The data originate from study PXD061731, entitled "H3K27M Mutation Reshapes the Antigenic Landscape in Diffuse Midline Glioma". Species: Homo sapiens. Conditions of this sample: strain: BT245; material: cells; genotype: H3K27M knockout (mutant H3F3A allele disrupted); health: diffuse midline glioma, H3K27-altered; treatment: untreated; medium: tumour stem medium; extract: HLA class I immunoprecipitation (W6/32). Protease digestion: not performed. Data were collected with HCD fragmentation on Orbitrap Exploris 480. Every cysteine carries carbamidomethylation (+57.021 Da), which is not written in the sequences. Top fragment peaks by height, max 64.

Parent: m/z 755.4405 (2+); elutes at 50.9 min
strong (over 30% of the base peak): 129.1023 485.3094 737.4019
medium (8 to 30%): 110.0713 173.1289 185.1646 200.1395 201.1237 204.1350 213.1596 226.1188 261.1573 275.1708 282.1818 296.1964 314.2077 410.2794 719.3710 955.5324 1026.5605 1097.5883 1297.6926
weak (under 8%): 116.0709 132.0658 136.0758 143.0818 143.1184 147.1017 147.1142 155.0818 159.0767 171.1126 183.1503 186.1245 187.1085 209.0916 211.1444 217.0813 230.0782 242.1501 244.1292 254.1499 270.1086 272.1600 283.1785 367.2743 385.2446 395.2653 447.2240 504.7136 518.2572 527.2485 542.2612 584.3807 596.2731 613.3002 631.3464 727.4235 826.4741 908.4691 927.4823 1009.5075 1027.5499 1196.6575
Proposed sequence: VLTVAAENQVPLAKG
Confidence: firm
Explained intensity: 45%; From protein: Cadherin-2 (CDH2, P19022); Protein positions: 459-473; Neutral mass: 1508.866 Da; Residues whose order the peaks leave open: V1-L2, N8-Q9, P11-L12, K14-G15
What each peak is:
y5 485.3094
y11 1097.5883
a2 185.1646
b2 213.1596
b3-H2O 296.1964
y10 1026.5605
b3 314.2077
int PLAK 410.2794
y2 204.1350
y3 275.1708
y9 955.5324
int PLA 282.1818
y13 1297.6926
b4-H2O 395.2653
y6 584.3807
y8 826.4741
int LTVA 385.2446
y12 1196.6575
y2-H2O 186.1245
int TVA 272.1600
int VAA 242.1501
y2-NH3 187.1085
int TVA-H2O 254.1499
b9-H2O 908.4691